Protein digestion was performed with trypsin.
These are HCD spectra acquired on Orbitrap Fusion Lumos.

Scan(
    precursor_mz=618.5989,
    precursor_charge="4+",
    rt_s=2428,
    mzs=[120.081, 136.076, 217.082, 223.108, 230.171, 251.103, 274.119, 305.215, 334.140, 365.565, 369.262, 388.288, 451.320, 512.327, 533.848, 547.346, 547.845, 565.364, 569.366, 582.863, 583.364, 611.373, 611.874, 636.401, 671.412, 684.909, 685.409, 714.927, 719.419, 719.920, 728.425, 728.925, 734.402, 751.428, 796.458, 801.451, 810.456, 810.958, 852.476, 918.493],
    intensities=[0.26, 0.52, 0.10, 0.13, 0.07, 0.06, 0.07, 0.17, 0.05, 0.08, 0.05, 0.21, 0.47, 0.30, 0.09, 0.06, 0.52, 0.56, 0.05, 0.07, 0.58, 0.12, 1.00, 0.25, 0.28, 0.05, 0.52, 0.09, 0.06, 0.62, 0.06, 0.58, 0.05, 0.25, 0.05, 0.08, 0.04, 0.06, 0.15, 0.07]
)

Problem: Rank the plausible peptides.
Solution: (+304.21)-K(+304.21)TGQAAGFSYTDANK(+304.21)
Certainty: 99%
Also possible: none

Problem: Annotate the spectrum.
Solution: 120.08 Imm-F, 136.08 Imm-Y, 217.08 internal-TD, 223.11 internal-SY-CO, 251.10 internal-SY, 305.22 intact tag, 369.26 b(1)++, 451.32 y(1), 512.33 b(4)++, 547.85 b(5)++, 565.36 y(2), 583.36 b(6)++, 611.87 b(7)++, 636.40 y(3), 685.41 b(8)++, 719.92 b(9)-H2O++, 728.93 b(9)++, 734.40 y(4)-NH3, 751.43 y(4), 801.45 b(10)-H2O++, 810.46 b(10)++, 810.96 b(10)++ M+1, 852.48 y(5), 918.49 b(12)++

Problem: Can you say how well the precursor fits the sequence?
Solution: Calculation gives m/z 618.5982, hence an error of +1.1 ppm.

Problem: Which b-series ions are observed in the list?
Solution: b1, b4, b5, b6, b7, b8, b9, b10 and b12.